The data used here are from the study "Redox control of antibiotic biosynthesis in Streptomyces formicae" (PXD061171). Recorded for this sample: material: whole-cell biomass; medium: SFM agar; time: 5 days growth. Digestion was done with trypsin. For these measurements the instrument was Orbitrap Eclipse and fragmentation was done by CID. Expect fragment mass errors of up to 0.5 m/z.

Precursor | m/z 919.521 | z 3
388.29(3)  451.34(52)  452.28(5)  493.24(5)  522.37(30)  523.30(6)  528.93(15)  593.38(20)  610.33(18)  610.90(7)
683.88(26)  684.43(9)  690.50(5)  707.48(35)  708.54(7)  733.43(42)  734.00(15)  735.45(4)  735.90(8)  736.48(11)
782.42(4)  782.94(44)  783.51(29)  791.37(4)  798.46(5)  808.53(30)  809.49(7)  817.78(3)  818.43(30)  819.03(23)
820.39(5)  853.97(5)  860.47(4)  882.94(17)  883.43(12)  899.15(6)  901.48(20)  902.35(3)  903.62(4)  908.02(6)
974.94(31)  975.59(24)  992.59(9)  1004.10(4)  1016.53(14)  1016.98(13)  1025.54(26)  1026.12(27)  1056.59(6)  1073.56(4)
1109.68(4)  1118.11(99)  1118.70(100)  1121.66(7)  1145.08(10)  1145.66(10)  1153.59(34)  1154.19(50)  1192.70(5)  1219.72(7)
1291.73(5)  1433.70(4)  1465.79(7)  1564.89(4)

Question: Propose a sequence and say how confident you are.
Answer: (tmtpro)-APAAVEAAAYFVVAEALTNAAK(tmtpro), probability 0.99

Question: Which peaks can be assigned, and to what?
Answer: y1 451.34, y1 M+1 452.28, y2 522.37, y2 M+1 523.30, b9²⁺ 528.93, y3 593.38, b10²⁺ 610.33, b11²⁺ 683.88, y4-NH3 690.50, y4 707.48, y4 M+1 708.54, b12²⁺ 733.43, b13²⁺ 782.94, y5 808.53, b14²⁺ 818.43, b15²⁺ 882.94, y6-H2O 903.62, b17²⁺ 974.94, y7 992.59, b18-H2O²⁺ 1016.53, b18²⁺ 1025.54, b9 1056.59, b19-H2O²⁺ 1073.56, b20²⁺ 1118.11, y8 1121.66, b21-H2O²⁺ or b21-NH3²⁺ 1145.08, b21²⁺ 1153.59, y9 1192.70, b10 1219.72, y10 1291.73, b12 1465.79, b13 1564.89

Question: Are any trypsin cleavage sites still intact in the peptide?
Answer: Missed cleavages: none.

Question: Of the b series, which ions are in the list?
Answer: b9, b10, b11, b12, b13, b14, b15, b17, b18, b20 and b21.

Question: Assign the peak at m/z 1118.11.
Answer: For m/z 1118.11, the assignment is b20²⁺: the first 20 residues (APAAVEAAAYFVVAEALTNA), charge 2+.